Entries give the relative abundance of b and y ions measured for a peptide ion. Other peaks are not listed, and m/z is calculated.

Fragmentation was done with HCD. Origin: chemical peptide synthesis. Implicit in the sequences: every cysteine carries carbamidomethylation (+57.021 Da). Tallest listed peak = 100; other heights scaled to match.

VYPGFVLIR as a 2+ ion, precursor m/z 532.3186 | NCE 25
263.139 9 = b2
401.253 100 = y7^2
482.784 3 = y8^2
500.355 1 = y4
647.424 1 = y5
704.445 3 = y6
801.498 25 = y7

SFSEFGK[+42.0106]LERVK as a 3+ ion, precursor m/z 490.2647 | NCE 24
235.108 9 = b2
436.272 2 = y7^2
509.806 9 = y8^2
531.325 1 = y4
574.327 6 = y9^2
617.843 100 = y10^2
644.409 2 = y5
691.377 4 = y11^2

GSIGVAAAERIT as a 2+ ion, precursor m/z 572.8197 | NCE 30
120.066 9 = y1
145.061 2 = b2
233.150 8 = y2
258.145 4 = b3
315.166 26 = b4
366.206 1 = y7^2
389.251 6 = y3
414.235 9 = b5
456.749 3 = b10^2
485.272 3 = b6
500.793 1 = y10^2
518.293 11 = y4
556.309 1 = b7
589.330 27 = y5
660.367 50 = y6
731.405 100 = y7
830.473 16 = y8
887.495 42 = y9
912.490 4 = b10
1000.579 1 = y10
1025.574 1 = b11

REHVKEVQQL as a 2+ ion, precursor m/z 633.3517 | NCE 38
132.102 13 = y1
286.151 16 = b2
325.690 26 = b5^2
390.212 47 = b6^2
423.210 68 = b3
439.746 33 = b7^2
503.775 27 = b8^2
522.278 100 = b4
567.804 13 = b9^2
650.373 50 = b5
779.416 93 = b6
878.484 44 = b7
1006.543 42 = b8

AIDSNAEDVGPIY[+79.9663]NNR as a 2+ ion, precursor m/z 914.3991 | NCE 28
175.119 3 = y1
185.128 6 = b2
289.162 3 = y2
300.155 5 = b3
387.187 4 = b4
403.205 11 = y3
501.230 5 = b5
572.267 9 = b6
646.234 16 = y4
701.310 2 = b7
759.319 1 = y5
816.337 9 = b8
856.371 32 = y6
913.393 100 = y7
915.405 23 = b9
1012.461 22 = y8
1127.488 27 = y9
1256.531 12 = y10
1327.568 12 = y11